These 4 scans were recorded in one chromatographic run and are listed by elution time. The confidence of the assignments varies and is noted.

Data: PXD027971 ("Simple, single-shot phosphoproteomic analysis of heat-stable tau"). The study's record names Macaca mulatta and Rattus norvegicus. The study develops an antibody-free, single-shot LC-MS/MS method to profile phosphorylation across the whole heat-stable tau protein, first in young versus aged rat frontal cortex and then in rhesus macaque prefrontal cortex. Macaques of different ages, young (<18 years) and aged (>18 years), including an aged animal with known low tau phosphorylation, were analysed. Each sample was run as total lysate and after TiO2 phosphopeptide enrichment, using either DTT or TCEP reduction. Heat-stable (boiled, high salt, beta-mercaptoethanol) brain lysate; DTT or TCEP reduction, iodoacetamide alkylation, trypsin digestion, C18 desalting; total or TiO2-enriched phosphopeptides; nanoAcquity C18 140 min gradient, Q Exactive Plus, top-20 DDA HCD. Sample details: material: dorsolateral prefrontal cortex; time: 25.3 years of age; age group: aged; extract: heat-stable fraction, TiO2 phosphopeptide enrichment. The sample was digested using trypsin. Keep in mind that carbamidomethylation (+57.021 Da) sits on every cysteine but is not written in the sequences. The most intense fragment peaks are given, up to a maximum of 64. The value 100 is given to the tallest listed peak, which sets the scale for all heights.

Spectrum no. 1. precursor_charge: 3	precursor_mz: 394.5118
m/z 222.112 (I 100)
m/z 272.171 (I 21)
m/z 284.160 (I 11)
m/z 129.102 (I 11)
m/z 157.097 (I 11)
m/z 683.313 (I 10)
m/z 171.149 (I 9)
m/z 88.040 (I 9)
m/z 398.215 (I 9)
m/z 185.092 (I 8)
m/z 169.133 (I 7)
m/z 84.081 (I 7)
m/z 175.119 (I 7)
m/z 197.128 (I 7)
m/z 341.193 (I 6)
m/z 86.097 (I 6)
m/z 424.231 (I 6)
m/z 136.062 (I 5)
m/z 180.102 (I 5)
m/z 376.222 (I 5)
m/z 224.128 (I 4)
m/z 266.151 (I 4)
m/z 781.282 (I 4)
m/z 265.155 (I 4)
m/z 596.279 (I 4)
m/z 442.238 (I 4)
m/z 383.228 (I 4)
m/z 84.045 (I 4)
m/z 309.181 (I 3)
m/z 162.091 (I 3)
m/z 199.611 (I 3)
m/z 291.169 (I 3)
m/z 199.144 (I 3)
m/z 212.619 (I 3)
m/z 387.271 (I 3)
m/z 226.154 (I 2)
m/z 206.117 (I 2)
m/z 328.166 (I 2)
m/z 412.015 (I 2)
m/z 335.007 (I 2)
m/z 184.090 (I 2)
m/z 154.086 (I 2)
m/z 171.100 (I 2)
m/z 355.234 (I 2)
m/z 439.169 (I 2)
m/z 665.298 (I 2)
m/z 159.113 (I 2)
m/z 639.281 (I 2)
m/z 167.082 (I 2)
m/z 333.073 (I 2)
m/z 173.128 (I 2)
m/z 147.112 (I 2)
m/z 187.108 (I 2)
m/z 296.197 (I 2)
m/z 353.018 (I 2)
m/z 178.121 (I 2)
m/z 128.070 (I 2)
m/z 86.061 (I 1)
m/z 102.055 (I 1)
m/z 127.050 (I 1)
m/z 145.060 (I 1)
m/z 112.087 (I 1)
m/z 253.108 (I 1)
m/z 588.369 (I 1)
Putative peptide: SPVVSGDTS(+79.97)PR
Reliability: 99%
Chemical formula: C45H77N14O21P | Intensity explained: 27%
Assignments:
m/z 222.112 (I 100) "?"
m/z 272.171 (I 21) "y(2)"
m/z 284.160 (I 11) "b(3)"
m/z 129.102 (I 11) "?"
m/z 157.097 (I 11) "a(2)"
m/z 683.313 (I 10) "?"
m/z 171.149 (I 9) "?"
m/z 88.040 (I 9) "immonium D"
m/z 398.215 (I 9) "?"
m/z 185.092 (I 8) "b(2)"
m/z 169.133 (I 7) "?"
m/z 84.081 (I 7) "?"
m/z 175.119 (I 7) "y(1)"
m/z 197.128 (I 7) "?"
m/z 341.193 (I 6) "y(3)-H3PO4"
m/z 86.097 (I 6) "?"
m/z 424.231 (I 6) "?"
m/z 136.062 (I 5) "?"
m/z 180.102 (I 5) "?"
m/z 376.222 (I 5) "?"
m/z 224.128 (I 4) "?"
m/z 266.151 (I 4) "b(3)-H2O"
m/z 781.282 (I 4) "y(7)-H2O"
m/z 265.155 (I 4) "?"
m/z 596.279 (I 4) "?"
m/z 442.238 (I 4) "y(4)-H3PO4"
m/z 383.228 (I 4) "b(4)"
m/z 84.045 (I 4) "?"
m/z 309.181 (I 3) "?"
m/z 162.091 (I 3) "?"
m/z 199.611 (I 3) "?"
m/z 291.169 (I 3) "?"
m/z 199.144 (I 3) "?"
m/z 212.619 (I 3) "?"
m/z 387.271 (I 3) "?"
m/z 226.154 (I 2) "?"
m/z 206.117 (I 2) "?"
m/z 328.166 (I 2) "?"
m/z 412.015 (I 2) "?"
m/z 335.007 (I 2) "?"
m/z 184.090 (I 2) "?"
m/z 154.086 (I 2) "?"
m/z 171.100 (I 2) "y(3)-H3PO4^2"
m/z 355.234 (I 2) "a(4)"
m/z 439.169 (I 2) "y(3)"
m/z 665.298 (I 2) "?"
m/z 159.113 (I 2) "?"
m/z 639.281 (I 2) "?"
m/z 167.082 (I 2) "b(2)-H2O"
m/z 333.073 (I 2) "?"
m/z 173.128 (I 2) "?"
m/z 147.112 (I 2) "?"
m/z 187.108 (I 2) "?"
m/z 296.197 (I 2) "internal PVV"
m/z 353.018 (I 2) "?"
m/z 178.121 (I 2) "?"
m/z 128.070 (I 2) "?"
m/z 86.061 (I 1) "?"
m/z 102.055 (I 1) "?"
m/z 127.050 (I 1) "?"
m/z 145.060 (I 1) "?"
m/z 112.087 (I 1) "immonium R-NH3"
m/z 253.108 (I 1) "?"
m/z 588.369 (I 1) "?"

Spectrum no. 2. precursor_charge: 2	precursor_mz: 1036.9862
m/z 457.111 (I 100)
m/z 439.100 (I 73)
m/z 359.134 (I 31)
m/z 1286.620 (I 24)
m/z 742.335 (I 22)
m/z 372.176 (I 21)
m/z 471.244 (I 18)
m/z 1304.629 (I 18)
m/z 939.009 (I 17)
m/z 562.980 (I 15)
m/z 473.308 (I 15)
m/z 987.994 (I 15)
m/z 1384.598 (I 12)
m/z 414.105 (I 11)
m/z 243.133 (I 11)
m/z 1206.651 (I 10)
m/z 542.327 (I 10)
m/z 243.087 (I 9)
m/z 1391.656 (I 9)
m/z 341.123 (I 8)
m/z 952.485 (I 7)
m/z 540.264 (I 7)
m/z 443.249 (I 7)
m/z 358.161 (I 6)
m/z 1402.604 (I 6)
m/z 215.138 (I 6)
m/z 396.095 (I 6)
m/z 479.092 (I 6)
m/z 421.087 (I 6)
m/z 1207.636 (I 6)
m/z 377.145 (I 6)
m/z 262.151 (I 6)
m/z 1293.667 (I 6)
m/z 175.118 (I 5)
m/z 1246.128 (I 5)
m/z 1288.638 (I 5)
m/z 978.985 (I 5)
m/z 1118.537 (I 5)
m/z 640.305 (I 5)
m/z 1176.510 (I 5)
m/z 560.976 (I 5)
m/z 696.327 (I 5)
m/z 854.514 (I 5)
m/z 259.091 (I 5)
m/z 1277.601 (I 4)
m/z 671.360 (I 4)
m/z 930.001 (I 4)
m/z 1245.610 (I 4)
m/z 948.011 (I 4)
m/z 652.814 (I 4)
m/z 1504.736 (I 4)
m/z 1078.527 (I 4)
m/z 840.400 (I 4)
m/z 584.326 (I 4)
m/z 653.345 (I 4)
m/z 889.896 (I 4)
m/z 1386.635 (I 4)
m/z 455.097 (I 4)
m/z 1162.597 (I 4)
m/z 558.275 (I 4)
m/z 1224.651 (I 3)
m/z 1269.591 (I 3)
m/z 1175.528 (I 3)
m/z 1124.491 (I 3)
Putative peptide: IEEVLSPEGS(+79.97)PSKS(+79.97)PTKK
Reliability: 98%
Chemical formula: C83H143N21O36P2 | Intensity explained: 31%
Assignments:
m/z 457.111 (I 100) "?"
m/z 439.100 (I 73) "?"
m/z 359.134 (I 31) "?"
m/z 1286.620 (I 24) "?"
m/z 742.335 (I 22) "?"
m/z 372.176 (I 21) "b(3)"
m/z 471.244 (I 18) "b(4)"
m/z 1304.629 (I 18) "y(12)-H3PO4"
m/z 939.009 (I 17) "?"
m/z 562.980 (I 15) "?"
m/z 473.308 (I 15) "y(4)"
m/z 987.994 (I 15) "parent-H3PO4^2"
m/z 1384.598 (I 12) "y(12)-H2O"
m/z 414.105 (I 11) "?"
m/z 243.133 (I 11) "b(2)"
m/z 1206.651 (I 10) "?"
m/z 542.327 (I 10) "y(5)-H3PO4"
m/z 243.087 (I 9) "?"
m/z 1391.656 (I 9) "y(13)-H3PO4"
m/z 341.123 (I 8) "?"
m/z 952.485 (I 7) "y(8)"
m/z 540.264 (I 7) "?"
m/z 443.249 (I 7) "a(4)"
m/z 358.161 (I 6) "internal EEV"
m/z 1402.604 (I 6) "y(12)"
m/z 215.138 (I 6) "a(2)"
m/z 396.095 (I 6) "?"
m/z 479.092 (I 6) "?"
m/z 421.087 (I 6) "?"
m/z 1207.636 (I 6) "?"
m/z 377.145 (I 6) "?"
m/z 262.151 (I 6) "?"
m/z 1293.667 (I 6) "?"
m/z 175.118 (I 5) "?"
m/z 1246.128 (I 5) "?"
m/z 1288.638 (I 5) "?"
m/z 978.985 (I 5) "?"
m/z 1118.537 (I 5) "?"
m/z 640.305 (I 5) "y(5)"
m/z 1176.510 (I 5) "y(10)"
m/z 560.976 (I 5) "?"
m/z 696.327 (I 5) "y(13)-H3PO4^2"
m/z 854.514 (I 5) "y(8)-H3PO4"
m/z 259.091 (I 5) "?"
m/z 1277.601 (I 4) "?"
m/z 671.360 (I 4) "b(6)"
m/z 930.001 (I 4) "?"
m/z 1245.610 (I 4) "?"
m/z 948.011 (I 4) "?"
m/z 652.814 (I 4) "y(12)-H3PO4^2"
m/z 1504.736 (I 4) "y(14)-H3PO4"
m/z 1078.527 (I 4) "y(10)-H3PO4"
m/z 840.400 (I 4) "?"
m/z 584.326 (I 4) "b(5)"
m/z 653.345 (I 4) "b(6)-H2O"
m/z 889.896 (I 4) "?"
m/z 1386.635 (I 4) "?"
m/z 455.097 (I 4) "?"
m/z 1162.597 (I 4) "?"
m/z 558.275 (I 4) "?"
m/z 1224.651 (I 3) "?"
m/z 1269.591 (I 3) "?"
m/z 1175.528 (I 3) "?"
m/z 1124.491 (I 3) "?"

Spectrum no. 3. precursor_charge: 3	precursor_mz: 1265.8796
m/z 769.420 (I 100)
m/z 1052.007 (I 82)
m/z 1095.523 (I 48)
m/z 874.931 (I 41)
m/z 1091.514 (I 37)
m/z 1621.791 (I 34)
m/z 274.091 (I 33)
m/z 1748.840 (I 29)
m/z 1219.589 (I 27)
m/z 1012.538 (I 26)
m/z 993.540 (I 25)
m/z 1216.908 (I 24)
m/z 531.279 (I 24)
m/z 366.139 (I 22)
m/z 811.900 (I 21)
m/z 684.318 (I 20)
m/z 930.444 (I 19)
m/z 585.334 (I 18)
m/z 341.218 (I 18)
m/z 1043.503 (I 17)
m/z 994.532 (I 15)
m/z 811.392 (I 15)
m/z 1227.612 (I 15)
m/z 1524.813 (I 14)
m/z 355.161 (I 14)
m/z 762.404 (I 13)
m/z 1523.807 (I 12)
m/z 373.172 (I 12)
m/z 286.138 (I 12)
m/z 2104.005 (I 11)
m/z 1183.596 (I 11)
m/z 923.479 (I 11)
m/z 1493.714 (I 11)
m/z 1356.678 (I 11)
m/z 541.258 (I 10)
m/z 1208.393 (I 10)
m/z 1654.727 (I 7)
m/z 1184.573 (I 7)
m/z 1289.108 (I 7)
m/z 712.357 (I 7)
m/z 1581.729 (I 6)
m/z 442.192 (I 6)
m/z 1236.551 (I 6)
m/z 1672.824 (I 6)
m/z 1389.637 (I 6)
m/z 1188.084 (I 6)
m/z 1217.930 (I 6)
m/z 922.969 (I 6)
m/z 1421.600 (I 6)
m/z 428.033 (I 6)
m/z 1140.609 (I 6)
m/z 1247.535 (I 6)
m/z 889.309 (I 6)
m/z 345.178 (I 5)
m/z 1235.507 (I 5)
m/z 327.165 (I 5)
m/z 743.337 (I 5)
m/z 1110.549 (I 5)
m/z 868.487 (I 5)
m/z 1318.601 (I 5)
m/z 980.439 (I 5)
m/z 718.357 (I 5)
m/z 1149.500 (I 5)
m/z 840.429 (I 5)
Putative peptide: VADSSS(+79.97)FDEDSSDALSPEQPASHESQGSVPSPLEAR
Reliability: 35%
Alternatives: VADSS(+79.97)SFDEDSSDALSPEQPASHESQGSVPSPLEAR (prob. 20%); VADSSSFDEDS(+79.97)SDALSPEQPASHESQGSVPSPLEAR (prob. 10%); VADSSSFDEDSS(+79.97)DALSPEQPASHESQGSVPSPLEAR (prob. 10%)
These differ only in where the modification sits.
Assignments for the leading candidate:
m/z 769.420 (I 100) "y(7)"
m/z 1052.007 (I 82) "y(20)^2"
m/z 1095.523 (I 48) "y(21)^2"
m/z 874.931 (I 41) "y(17)^2"
m/z 1091.514 (I 37) "?"
m/z 1621.791 (I 34) "?"
m/z 274.091 (I 33) "?"
m/z 1748.840 (I 29) "y(17)"
m/z 1219.589 (I 27) "?"
m/z 1012.538 (I 26) "y(10)"
m/z 993.540 (I 25) "?"
m/z 1216.908 (I 24) "?"
m/z 531.279 (I 24) "?"
m/z 366.139 (I 22) "?"
m/z 811.900 (I 21) "?"
m/z 684.318 (I 20) "?"
m/z 930.444 (I 19) "y(18)-NH3^2"
m/z 585.334 (I 18) "y(5)"
m/z 341.218 (I 18) "?"
m/z 1043.503 (I 17) "y(20)-NH3^2"
m/z 994.532 (I 15) "y(10)-H2O"
m/z 811.392 (I 15) "?"
m/z 1227.612 (I 15) "y(12)"
m/z 1524.813 (I 14) "?"
m/z 355.161 (I 14) "b(4)-H2O"
m/z 762.404 (I 13) "?"
m/z 1523.807 (I 12) "?"
m/z 373.172 (I 12) "b(4)"
m/z 286.138 (I 12) "b(3)"
m/z 2104.005 (I 11) "?"
m/z 1183.596 (I 11) "?"
m/z 923.479 (I 11) "?"
m/z 1493.714 (I 11) "y(14)"
m/z 1356.678 (I 11) "y(13)"
m/z 541.258 (I 10) "?"
m/z 1208.393 (I 10) "?"
m/z 1654.727 (I 7) "?"
m/z 1184.573 (I 7) "?"
m/z 1289.108 (I 7) "?"
m/z 712.357 (I 7) "?"
m/z 1581.729 (I 6) "?"
m/z 442.192 (I 6) "b(5)-H2O"
m/z 1236.551 (I 6) "?"
m/z 1672.824 (I 6) "?"
m/z 1389.637 (I 6) "y(27)^2"
m/z 1188.084 (I 6) "?"
m/z 1217.930 (I 6) "?"
m/z 922.969 (I 6) "?"
m/z 1421.600 (I 6) "?"
m/z 428.033 (I 6) "?"
m/z 1140.609 (I 6) "y(11)"
m/z 1247.535 (I 6) "?"
m/z 889.309 (I 6) "b(8)"
m/z 345.178 (I 5) "a(4)"
m/z 1235.507 (I 5) "?"
m/z 327.165 (I 5) "?"
m/z 743.337 (I 5) "?"
m/z 1110.549 (I 5) "?"
m/z 868.487 (I 5) "y(8)"
m/z 1318.601 (I 5) "?"
m/z 980.439 (I 5) "?"
m/z 718.357 (I 5) "?"
m/z 1149.500 (I 5) "?"
m/z 840.429 (I 5) "?"

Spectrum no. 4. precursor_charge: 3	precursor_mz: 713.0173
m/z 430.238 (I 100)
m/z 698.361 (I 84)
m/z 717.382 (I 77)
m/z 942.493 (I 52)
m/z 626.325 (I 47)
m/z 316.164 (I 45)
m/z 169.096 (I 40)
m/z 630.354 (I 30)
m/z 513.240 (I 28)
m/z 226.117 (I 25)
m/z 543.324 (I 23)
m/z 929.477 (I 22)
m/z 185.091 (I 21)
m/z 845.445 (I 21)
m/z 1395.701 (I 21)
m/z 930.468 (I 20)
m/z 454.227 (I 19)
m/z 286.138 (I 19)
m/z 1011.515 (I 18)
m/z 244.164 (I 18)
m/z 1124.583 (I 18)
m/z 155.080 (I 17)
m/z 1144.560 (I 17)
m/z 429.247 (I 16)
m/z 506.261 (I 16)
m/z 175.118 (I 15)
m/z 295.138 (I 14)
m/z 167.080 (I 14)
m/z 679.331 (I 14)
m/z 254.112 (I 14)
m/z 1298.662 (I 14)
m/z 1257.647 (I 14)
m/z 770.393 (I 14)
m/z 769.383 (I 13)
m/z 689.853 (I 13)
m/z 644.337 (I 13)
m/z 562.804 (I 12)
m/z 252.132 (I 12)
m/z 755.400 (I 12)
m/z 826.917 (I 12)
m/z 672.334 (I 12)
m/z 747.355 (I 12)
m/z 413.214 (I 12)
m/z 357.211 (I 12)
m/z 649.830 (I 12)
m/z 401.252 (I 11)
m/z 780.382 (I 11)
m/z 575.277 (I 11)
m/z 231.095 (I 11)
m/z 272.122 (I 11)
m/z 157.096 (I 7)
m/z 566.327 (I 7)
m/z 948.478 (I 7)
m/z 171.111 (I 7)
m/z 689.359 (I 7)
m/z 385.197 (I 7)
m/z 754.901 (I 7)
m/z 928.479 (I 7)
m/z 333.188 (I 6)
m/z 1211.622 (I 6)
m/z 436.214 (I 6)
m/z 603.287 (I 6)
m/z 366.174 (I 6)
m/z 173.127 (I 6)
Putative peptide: GGTPAFLPSSLS(+79.97)PQSSLPASR
Reliability: 99%
Chemical formula: C90H146N25O33P | Intensity explained: 71% | Species: Macaca mulatta
Assignments:
m/z 430.238 (I 100) "y(4)"
m/z 698.361 (I 84) "y(14)-H3PO4^2"
m/z 717.382 (I 77) "y(7)"
m/z 942.493 (I 52) "y(9)"
m/z 626.325 (I 47) "b(7)-H2O"
m/z 316.164 (I 45) "y(3)-NH3"
m/z 169.096 (I 40) "internal PA"
m/z 630.354 (I 30) "y(6)"
m/z 513.240 (I 28) "b(6)-H2O"
m/z 226.117 (I 25) "internal PQ"
m/z 543.324 (I 23) "y(5)"
m/z 929.477 (I 22) "?"
m/z 185.091 (I 21) "internal PS"
m/z 845.445 (I 21) "y(8)"
m/z 1395.701 (I 21) "y(14)-H3PO4"
m/z 930.468 (I 20) "?"
m/z 454.227 (I 19) "?"
m/z 286.138 (I 19) "?"
m/z 1011.515 (I 18) "y(10)-H3PO4"
m/z 244.164 (I 18) "?"
m/z 1124.583 (I 18) "y(11)-H3PO4"
m/z 155.080 (I 17) "?"
m/z 1144.560 (I 17) "?"
m/z 429.247 (I 16) "internal PAFL"
m/z 506.261 (I 16) "y(10)-H3PO4^2"
m/z 175.118 (I 15) "y(1)"
m/z 295.138 (I 14) "b(4)-H2O"
m/z 167.080 (I 14) "internal PS-H2O"
m/z 679.331 (I 14) "?"
m/z 254.112 (I 14) "internal PSS-H2O"
m/z 1298.662 (I 14) "y(13)-H3PO4"
m/z 1257.647 (I 14) "?"
m/z 770.393 (I 14) "?"
m/z 769.383 (I 13) "?"
m/z 689.853 (I 13) "?"
m/z 644.337 (I 13) "b(7)"
m/z 562.804 (I 12) "y(11)-H3PO4^2"
m/z 252.132 (I 12) "?"
m/z 755.400 (I 12) "?"
m/z 826.917 (I 12) "?"
m/z 672.334 (I 12) "?"
m/z 747.355 (I 12) "y(14)^2"
m/z 413.214 (I 12) "y(4)-NH3"
m/z 357.211 (I 12) "?"
m/z 649.830 (I 12) "y(13)-H3PO4^2"
m/z 401.252 (I 11) "?"
m/z 780.382 (I 11) "?"
m/z 575.277 (I 11) "?"
m/z 231.095 (I 11) "?"
m/z 272.122 (I 11) "internal PSS"
m/z 157.096 (I 7) "internal PS-CO"
m/z 566.327 (I 7) "?"
m/z 948.478 (I 7) "?"
m/z 171.111 (I 7) "?"
m/z 689.359 (I 7) "?"
m/z 385.197 (I 7) "?"
m/z 754.901 (I 7) "y(15)-H3PO4^2"
m/z 928.479 (I 7) "?"
m/z 333.188 (I 6) "y(3)"
m/z 1211.622 (I 6) "y(12)-H3PO4"
m/z 436.214 (I 6) "?"
m/z 603.287 (I 6) "y(11)-NH3^2"
m/z 366.174 (I 6) "b(5)-H2O"
m/z 173.127 (I 6) "?"